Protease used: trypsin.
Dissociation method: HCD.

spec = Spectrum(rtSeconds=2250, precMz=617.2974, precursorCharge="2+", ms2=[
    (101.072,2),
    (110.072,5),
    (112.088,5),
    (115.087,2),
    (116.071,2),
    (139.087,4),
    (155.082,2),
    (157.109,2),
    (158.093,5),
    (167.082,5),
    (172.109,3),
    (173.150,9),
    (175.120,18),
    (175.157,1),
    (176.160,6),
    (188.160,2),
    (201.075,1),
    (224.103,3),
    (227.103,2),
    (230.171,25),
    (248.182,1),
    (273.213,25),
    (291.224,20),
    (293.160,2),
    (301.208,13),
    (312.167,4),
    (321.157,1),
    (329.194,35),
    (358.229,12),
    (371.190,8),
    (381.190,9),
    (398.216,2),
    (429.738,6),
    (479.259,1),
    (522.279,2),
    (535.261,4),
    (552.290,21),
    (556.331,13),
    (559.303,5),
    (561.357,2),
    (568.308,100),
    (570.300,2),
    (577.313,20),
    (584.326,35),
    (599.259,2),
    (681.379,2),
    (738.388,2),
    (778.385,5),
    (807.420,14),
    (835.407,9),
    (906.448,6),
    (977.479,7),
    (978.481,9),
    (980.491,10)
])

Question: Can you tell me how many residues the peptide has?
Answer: Its length is 10 residues.

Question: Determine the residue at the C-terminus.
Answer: Arginine (R).

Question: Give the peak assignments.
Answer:
175.120 → y1 +R
329.194 → y3 +PG
301.208 → b1 +[TMT6plex]-A
358.229 → b2 +G
584.326 → b4 +PE
681.379 → b5 +P
157.109 → y1-H2O
158.093 → y1-NH3
312.167 → y3-NH3
398.216 → y4-H3PO4
552.290 → y6-H3PO4
778.385 → y8-H3PO4
835.407 → y9-H3PO4
807.420 → b7-H3PO4
273.213 → a1
556.331 → a4
568.308 → parent-H3PO4 2+
155.082 → int. GP
227.103 → int. PE
112.088 → immonium R-NH3
230.171 → intact tag

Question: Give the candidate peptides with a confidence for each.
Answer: [TMT6plex]-AGPEPGS[Phospho]PGR
Confidence: 99%

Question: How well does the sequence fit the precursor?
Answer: We calculate m/z 617.2950, so the error is +4.0 ppm.